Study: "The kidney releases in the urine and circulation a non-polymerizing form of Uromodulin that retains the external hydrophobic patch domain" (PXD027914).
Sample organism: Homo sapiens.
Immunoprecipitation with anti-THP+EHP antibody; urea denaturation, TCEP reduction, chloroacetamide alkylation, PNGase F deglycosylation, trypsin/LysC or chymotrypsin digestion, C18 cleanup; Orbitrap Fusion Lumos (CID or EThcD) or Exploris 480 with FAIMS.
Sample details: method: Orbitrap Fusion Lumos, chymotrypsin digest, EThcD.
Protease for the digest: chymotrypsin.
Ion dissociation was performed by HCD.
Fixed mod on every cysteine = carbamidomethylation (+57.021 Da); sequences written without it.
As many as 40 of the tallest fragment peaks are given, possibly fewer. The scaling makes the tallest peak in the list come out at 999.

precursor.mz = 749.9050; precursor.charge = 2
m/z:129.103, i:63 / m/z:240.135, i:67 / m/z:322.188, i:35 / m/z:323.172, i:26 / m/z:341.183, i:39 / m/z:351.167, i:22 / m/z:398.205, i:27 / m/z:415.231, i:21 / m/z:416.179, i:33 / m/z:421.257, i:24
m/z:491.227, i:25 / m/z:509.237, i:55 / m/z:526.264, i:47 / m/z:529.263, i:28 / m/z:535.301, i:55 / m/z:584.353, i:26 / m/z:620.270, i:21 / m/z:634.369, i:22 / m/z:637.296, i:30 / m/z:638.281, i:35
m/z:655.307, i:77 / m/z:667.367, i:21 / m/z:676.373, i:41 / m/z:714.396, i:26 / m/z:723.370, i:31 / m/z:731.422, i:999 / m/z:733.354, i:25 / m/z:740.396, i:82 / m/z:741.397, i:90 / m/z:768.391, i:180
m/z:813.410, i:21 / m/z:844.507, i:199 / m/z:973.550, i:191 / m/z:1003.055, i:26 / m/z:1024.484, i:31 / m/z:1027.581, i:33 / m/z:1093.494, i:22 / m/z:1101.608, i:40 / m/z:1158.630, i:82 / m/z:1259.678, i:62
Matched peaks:
240.135	b_2
322.188	y_2
323.172	b_3-H2O
341.183	b_3
398.205	b_4
415.231	int(KTGQ)
416.179	int(TGQE)
421.257	y_3
509.237	b_5-NH3
526.264	b_5
535.301	y_4
634.369	y_5
637.296	b_6-H2O
638.281	b_6-NH3
655.307	b_6
667.367	b_12 2+
714.396	y_6-NH3
731.422	y_6
740.396	a_7
741.397	p-NH3 2+
768.391	b_7
844.507	y_7
973.550	y_8
1101.608	y_9
1158.630	y_10
1259.678	y_11
Candidates:
1. [Gln->pyro-Glu]-QKTGQEIPVNVRF (99%)
Mods: cyclisation to pyroglutamate on the N-terminus
Error: +1.0 ppm
Intensity explained: 86%